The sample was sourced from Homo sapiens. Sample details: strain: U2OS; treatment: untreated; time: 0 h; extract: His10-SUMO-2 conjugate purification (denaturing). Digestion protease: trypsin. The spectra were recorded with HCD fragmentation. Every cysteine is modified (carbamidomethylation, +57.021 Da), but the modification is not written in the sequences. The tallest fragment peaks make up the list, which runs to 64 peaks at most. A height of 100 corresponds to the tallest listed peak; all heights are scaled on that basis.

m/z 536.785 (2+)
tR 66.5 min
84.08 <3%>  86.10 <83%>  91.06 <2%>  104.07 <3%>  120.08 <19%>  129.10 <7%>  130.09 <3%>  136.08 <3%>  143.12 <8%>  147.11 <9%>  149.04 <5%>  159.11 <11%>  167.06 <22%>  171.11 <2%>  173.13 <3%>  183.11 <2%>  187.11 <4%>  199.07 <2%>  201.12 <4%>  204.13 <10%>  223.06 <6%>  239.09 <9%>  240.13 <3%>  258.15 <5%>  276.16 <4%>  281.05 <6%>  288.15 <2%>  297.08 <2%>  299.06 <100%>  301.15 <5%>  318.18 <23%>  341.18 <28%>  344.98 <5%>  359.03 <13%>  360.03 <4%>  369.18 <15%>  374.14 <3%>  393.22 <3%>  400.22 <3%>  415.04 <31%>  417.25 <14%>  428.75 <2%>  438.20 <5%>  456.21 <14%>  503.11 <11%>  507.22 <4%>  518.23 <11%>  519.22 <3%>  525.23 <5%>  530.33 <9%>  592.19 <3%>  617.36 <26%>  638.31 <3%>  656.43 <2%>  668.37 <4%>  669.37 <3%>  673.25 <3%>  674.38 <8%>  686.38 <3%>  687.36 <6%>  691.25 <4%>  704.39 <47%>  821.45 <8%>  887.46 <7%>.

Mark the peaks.
147.11 = y1; 204.13 = y2; 318.18 = y3; 417.25 = y4; 530.33 = y5; 617.36 = y6; 704.39 = y7; 199.07 = b2; 369.18 = b4; 456.21 = b5; 129.10 = y1-H2O; 130.09 = y1-NH3; 187.11 = y2-NH3; 301.15 = y3-NH3; 400.22 = y4-NH3; 686.38 = y7-H2O; 428.75 = y9-H2O^2; 438.20 = b5-H2O; 525.23 = b6-H2O; 638.31 = b7-H2O; 341.18 = a4; 143.12 = internal-GL-CO; 171.11 = internal-GL; 173.13 = internal-LS-CO; 183.11 = internal-LS-H2O; 201.12 = internal-LS; 240.13 = internal-SGL-H2O; 258.15 = internal-SGL; 288.15 = internal-LSS; 84.08 = immonium K-NH3; 86.10 = immonium L/I

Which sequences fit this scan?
{"[Gln->pyro-Glu]-QSGLSSLVNGK": "99%"}

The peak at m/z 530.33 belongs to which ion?
m/z 530.33 is due to y5, that is, the last 5 residues (LVNGK), charge 1+.